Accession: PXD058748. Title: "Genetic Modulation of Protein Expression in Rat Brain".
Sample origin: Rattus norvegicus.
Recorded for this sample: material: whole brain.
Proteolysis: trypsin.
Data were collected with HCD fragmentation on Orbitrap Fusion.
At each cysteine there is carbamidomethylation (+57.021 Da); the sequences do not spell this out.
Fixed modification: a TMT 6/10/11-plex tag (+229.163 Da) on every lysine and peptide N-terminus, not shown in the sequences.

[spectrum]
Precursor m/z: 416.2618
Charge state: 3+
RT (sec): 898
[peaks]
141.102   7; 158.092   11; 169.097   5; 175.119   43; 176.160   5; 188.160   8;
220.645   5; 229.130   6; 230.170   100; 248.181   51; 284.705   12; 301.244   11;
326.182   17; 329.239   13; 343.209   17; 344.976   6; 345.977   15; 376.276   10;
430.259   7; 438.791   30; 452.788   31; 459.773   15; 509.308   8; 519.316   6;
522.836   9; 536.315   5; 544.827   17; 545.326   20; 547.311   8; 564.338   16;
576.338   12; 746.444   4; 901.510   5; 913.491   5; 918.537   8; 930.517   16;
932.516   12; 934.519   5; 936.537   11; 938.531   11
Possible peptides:
1) VSMKPAR (0.90)
PTMs: only the fixed ones; Elemental formula: C49[13C]8H101N13[15N]2O13S; Precursor error: +0.2 ppm; Intensity explained: 50%; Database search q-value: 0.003; Source protein: ubiquitinyl hydrolase 1 (Usp31, D3ZU27); Protein positions: 1062-1068; Organism: Rattus norvegicus; Precursor neutral mass: 1245.764 Da; Residues the ladder does not order: S2-M3, P5-A6
Annotated peaks:
y1-17: 158.092
y1: 175.119
y2-17: 229.130
tag ion: 230.170
a1: 301.244
y3-17: 326.182
b1: 329.239
y3: 343.209
b4^2+: 452.788
y6^2+: 459.773
a3: 519.316
b3: 547.311
internal SMK: 576.338
y6-17: 901.510
y6: 918.537